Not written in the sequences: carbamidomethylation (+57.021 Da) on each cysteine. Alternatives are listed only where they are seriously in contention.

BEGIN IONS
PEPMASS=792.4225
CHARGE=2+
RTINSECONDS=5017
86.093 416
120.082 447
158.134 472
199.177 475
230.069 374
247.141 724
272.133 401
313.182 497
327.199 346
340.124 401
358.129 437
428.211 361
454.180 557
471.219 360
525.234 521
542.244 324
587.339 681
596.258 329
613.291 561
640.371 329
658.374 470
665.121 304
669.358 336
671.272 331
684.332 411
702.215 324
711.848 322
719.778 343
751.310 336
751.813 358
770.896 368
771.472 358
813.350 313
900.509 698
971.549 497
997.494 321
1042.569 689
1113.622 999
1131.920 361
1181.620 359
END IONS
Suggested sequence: NDAGLAAAELALAVER (confidence 99%)
Elemental formula: C67H114N20O24 | Calculated mass: 1582.8315 Da | Intensity explained: 47% | Backbone bonds with an ion: 8 of 15 | From protein: Ureidoglycolate hydrolase (L484_016363, W9QEA9) | Protein positions: 295-310 | Stretches of unproven order: N1-G4, L10-A11, L12-A13, V14-R16
Ions assigned:
1113.622  y11+
900.509  y8+
1042.569  y10+
587.339  y5+
613.291  b7+
525.234  b6-NH3+
971.549  y9+
358.129  b4+
684.332  b8+
340.124  b4-H2O+
471.219  b5+
1181.620  b13+
771.472  y7+
327.199  LAAA internal
596.258  b7-NH3+
640.371  y6-H2O+
997.494  b11+

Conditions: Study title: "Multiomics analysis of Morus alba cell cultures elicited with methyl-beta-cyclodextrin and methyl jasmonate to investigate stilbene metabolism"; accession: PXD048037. The sample comes from Morus alba. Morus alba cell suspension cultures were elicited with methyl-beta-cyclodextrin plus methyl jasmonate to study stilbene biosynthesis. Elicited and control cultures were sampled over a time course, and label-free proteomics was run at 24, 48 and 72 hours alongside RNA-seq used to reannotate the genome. The sample: material: suspension culture cells; extract: total protein, phenol extraction, tryptic digest. Enzymatic digestion was performed using trypsin. The peptide ions were fragmented by CID; the mass spectrometer was 6550 iFunnel Q-TOF LC/MS.